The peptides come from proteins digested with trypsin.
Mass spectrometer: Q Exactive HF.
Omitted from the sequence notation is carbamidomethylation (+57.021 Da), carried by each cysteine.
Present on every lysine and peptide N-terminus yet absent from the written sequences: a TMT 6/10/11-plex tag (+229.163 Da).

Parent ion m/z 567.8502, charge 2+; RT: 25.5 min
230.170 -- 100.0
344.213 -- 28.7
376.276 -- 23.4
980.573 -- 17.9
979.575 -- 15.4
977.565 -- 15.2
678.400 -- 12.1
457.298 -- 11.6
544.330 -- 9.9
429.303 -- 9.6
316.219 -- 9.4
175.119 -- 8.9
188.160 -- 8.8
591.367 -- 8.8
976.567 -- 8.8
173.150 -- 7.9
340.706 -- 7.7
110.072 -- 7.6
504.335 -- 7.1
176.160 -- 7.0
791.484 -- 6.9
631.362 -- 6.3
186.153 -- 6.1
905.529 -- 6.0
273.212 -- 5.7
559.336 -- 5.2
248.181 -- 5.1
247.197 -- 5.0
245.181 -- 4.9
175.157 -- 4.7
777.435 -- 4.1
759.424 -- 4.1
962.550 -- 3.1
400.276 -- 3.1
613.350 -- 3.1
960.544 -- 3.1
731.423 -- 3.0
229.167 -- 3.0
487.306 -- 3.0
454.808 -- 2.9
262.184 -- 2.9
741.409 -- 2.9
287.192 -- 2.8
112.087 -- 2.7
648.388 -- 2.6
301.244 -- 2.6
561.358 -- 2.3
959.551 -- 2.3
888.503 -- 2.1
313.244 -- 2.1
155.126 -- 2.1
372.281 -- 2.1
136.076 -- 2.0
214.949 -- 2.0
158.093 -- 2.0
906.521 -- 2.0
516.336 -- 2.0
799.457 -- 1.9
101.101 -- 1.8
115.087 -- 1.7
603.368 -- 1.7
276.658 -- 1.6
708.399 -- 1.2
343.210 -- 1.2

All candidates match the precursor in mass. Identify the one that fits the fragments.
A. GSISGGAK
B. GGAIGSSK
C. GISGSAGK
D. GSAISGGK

Candidate C, GISGSAGK.

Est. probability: 99%
Fragment assignments:
y1	376.276
y3	504.335
y4	591.367
y5	648.388
b1	287.192
b2	400.276
b3	487.306
b4	544.330
b5	631.362
b7	759.424
b5-H2O	613.350
b7-H2O	741.409
a2	372.281
a4	516.336
a5	603.368
a7	731.423
precursor-NH3++	559.336
cleaved tag	230.170